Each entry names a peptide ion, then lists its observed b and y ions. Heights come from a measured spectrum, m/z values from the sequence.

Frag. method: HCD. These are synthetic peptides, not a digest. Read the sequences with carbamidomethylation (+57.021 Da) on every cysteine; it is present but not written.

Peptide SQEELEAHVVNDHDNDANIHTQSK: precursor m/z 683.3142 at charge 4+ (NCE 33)
147.11 58 y1
216.10 999 b2
234.14 174 y2
300.66 64 y5 2+
345.14 145 b3
357.20 27 y6 2+
362.20 123 y3
414.22 14 y7 2+
449.74 60 y8 2+
460.55 17 y12 3+
462.71 8 b8 2+
463.25 328 y4
474.18 58 b4
498.89 5 y13 3+
507.25 7 y9 2+
512.24 5 b9 2+
536.90 13 y14 3+
564.28 28 y10 2+
569.93 18 y15 3+
587.27 12 b5
600.31 274 y5
602.95 15 y16 3+
621.79 43 y11 2+
648.64 119 y17 3+
672.32 108 y18 3+
676.31 7 b12 2+
690.32 120 y12 2+
713.39 65 y6
715.33 78 y19 3+
716.31 33 b6
744.84 19 b13 2+
747.83 32 y13 2+
753.02 131 y20 3+
787.35 12 b7
796.04 97 y21 3+
802.35 10 b14 2+
804.85 68 y14 2+
833.04 161 b22 3+
839.05 195 y22 3+
854.39 152 y15 2+
898.47 84 y8
903.92 126 y16 2+
916.89 11 b16 2+
952.41 11 b17 2+
972.45 87 y17 2+
1007.97 73 y18 2+
1009.43 29 b18 2+
1013.50 39 y9
1023.47 12 b9
1072.49 39 y19 2+
1127.54 58 y10
1129.03 24 y20 2+
1242.57 58 y11
1379.63 13 y12
1608.70 6 y14

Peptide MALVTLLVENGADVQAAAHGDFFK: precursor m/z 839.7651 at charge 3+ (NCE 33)
147.11 107 y1
203.08 889 b2
294.18 104 y2
316.17 999 b3
415.24 113 b4
441.25 114 y3
516.29 137 b5
556.28 29 y4
595.80 33 y11 2+
613.30 236 y5
629.37 144 b6
653.31 55 y12 2+
717.34 96 y14 2+
742.45 57 b7
750.36 299 y6
774.37 198 y15 2+
821.39 299 y7
838.89 228 y16 2+
888.42 282 y17 2+
892.43 245 y8
944.96 183 y18 2+
963.47 320 y9
1001.51 89 y19 2+
1052.03 136 y20 2+
1091.53 239 y10
1101.56 66 y21 2+
1190.60 156 y11
1305.62 185 y12
1376.66 51 y13
1433.68 113 y14
1547.72 123 y15
1676.77 85 y16

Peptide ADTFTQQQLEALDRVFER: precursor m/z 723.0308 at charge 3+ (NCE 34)
175.12 171 y1
187.07 141 b2
226.12 8 y3 2+
288.12 210 b3
304.16 17 y2
353.70 66 y5 2+
411.22 14 y6 2+
435.19 16 b4
451.23 20 y3
467.76 12 y7 2+
503.28 141 y8 2+
536.24 25 b5
550.30 49 y4
567.80 97 y9 2+
624.34 157 y10 2+
688.37 251 y11 2+
706.40 105 y5
752.40 414 y12 2+
809.40 8 b14 2+
816.43 460 y13 2+
821.43 6 y6
858.93 83 b15 2+
866.95 999 y14 2+
932.47 46 b16 2+
940.49 273 y15 2+
991.01 136 y16 2+
1005.55 16 y8
1048.52 31 y17 2+

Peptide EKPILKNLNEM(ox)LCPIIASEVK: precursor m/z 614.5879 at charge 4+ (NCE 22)
147.11 37 y1
246.18 46 y2
258.14 33 b2
323.69 121 y6 2+
428.76 809 y8 2+
442.91 193 b11 3+
462.26 97 y4
468.28 21 b4
468.80 24 b8 2+
480.60 140 b12 3+
508.78 74 y9 2+
525.82 23 b9 2+
533.29 500 y5
533.95 216 b13 3+
566.30 53 b14 3+
590.34 54 b10 2+
603.99 92 b15 3+
641.69 59 b16 3+
646.38 999 y6
663.86 408 b11 2+
665.37 53 b17 3+
720.40 693 b12 2+
733.40 70 y19 3+
737.39 22 b19 3+
759.46 79 y7
800.42 993 b13 2+
848.94 28 b14 2+
856.51 901 y8
905.48 200 b15 2+
1016.54 38 y9

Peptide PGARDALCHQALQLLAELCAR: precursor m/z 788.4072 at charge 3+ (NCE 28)
175.12 70 y1
246.16 19 y2
382.22 20 b4
406.19 108 y3
421.20 26 b8 2+
489.73 191 b9 2+
497.25 40 b5
519.27 150 y4
537.29 40 y9 2+
553.76 722 b10 2+
568.28 46 b6
589.28 819 b11 2+
645.82 658 b12 2+
648.31 237 y5
681.37 60 b7
693.38 38 y12 2+
709.85 999 b13 2+
719.35 561 y6
761.91 64 y13 2+
766.39 762 b14 2+
822.94 422 b15 2+
832.43 538 y7
841.40 86 b8
858.45 200 b16 2+
922.98 127 b17 2+
933.99 38 y16 2+
945.52 414 y8
978.46 124 b9
1059.53 71 b19 2+
1073.58 354 y9
1186.66 215 y10
1257.70 259 y11
1385.76 57 y12

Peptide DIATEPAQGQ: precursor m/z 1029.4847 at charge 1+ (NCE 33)
147.08 65 y1
204.10 45 y2
229.12 150 b2
300.16 105 b3
332.16 164 y3
401.20 53 b4
403.19 64 y4
500.25 999 y5
530.25 30 b5
627.30 8 b6
629.29 25 y6
698.34 10 b7
730.34 4 y7
801.37 5 y8
826.39 6 b8
883.42 5 b9

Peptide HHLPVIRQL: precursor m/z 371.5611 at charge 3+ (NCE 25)
132.10 28 y1
138.07 5 b2 2+
194.61 30 b3 2+
243.13 277 b4 2+
260.16 13 y2
265.18 17 y4 2+
275.13 420 b2
292.67 38 b5 2+
363.24 238 y6 2+
388.21 705 b3
416.26 269 y3
419.78 6 y7 2+
427.26 25 b7 2+
485.26 16 b4
491.29 64 b8 2+
529.35 999 y4
584.33 105 b5
628.41 282 y5
725.47 171 y6

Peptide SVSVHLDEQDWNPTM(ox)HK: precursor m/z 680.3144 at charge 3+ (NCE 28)
147.11 79 y1
187.11 236 b2
274.14 31 b3
284.17 87 y2
315.16 257 y5 2+
372.18 112 y6 2+
373.21 23 b4
431.21 48 y3
434.21 32 b8 2+
465.22 80 y7 2+
510.27 70 b5
532.25 74 y4
555.76 98 b10 2+
586.76 37 y9 2+
623.35 56 b6
629.31 999 y5
648.80 91 b11 2+
651.28 55 y10 2+
705.82 49 b12 2+
738.38 77 b7
743.35 318 y6
765.34 87 y12 2+
833.87 234 y13 2+
867.42 118 b8
878.39 75 b15 2+
926.92 289 y15 2+
929.43 108 y7
995.48 75 b9
1044.46 49 y8
1110.51 463 b10
1296.59 49 b11
1410.63 40 b12

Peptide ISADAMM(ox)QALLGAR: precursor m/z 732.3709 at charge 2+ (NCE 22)
175.12 187 y1
201.12 149 b2
246.16 111 y2
272.16 42 b3
303.18 999 y3
387.19 247 b4
416.26 534 y4
438.24 16 y8 2+
458.22 240 b5
503.76 56 y9 2+
529.35 316 y5
539.28 88 y10 2+
589.27 66 b6
596.79 82 y11 2+
600.38 352 y6
632.31 550 y12 2+
675.83 376 y13 2+
728.44 411 y7
736.30 122 b7
864.36 109 b8
875.48 236 y8
935.40 152 b9
1006.52 586 y9
1048.48 209 b10
1077.55 232 y10
1161.56 220 b11
1192.58 183 y11
1218.59 24 b12
1263.62 118 y12
1289.62 47 b13
1350.65 50 y13